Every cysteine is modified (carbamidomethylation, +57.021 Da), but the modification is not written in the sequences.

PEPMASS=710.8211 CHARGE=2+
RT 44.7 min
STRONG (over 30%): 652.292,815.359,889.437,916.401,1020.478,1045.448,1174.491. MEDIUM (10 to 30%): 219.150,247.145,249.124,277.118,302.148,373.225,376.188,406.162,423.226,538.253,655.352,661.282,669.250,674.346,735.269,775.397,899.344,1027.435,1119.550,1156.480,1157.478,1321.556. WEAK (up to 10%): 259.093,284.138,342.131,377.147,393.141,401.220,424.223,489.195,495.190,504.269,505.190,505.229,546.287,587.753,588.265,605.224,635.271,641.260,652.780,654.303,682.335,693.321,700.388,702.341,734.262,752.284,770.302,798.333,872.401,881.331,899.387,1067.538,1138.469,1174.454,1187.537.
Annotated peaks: 219.15 [a2], 247.15 [b2], 249.12 [internal-FE-CO], 259.09 [internal-EE], 277.12 [internal-FE], 376.19 [b3], 377.15 [internal-NDF], 393.14 [internal-YND], 406.16 [internal-FEE], 423.23 [y3], 505.23 [b4], 538.25 [y4], 587.75 [y9^2], 588.27 [b5-H2O], 635.27 [y5-NH3], 652.29 [y5], 652.78 [y10-NH3^2], 661.28 [y10^2], 798.33 [y6-NH3], 815.36 [y6], 899.39 [y7-NH3], 916.40 [y7], 1027.44 [y8-H2O], 1045.45 [y8], 1156.48 [y9-H2O], 1157.48 [y9-NH3], 1174.49 [y9], 1321.56 [y10]
Leading candidate: VFEETYNDFEK
Conf.: high, 99%
Lower-ranked matches: none in contention
Chemical formula: C65H89N13O23 | Calculated monoisotopic mass: 1419.6194 Da | Error: +5.8 ppm | Bond coverage: 8 of 10 | Stretches of unproven order: F9-K11

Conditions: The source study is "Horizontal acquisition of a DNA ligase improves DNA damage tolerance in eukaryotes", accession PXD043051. Sample species: Adineta vaga. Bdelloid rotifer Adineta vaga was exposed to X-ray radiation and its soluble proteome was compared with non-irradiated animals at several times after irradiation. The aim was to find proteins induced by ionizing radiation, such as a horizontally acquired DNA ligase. Recorded for this sample: material: whole animal soluble protein extract. The digesting enzyme was trypsin. Instrument | timsTOF Pro.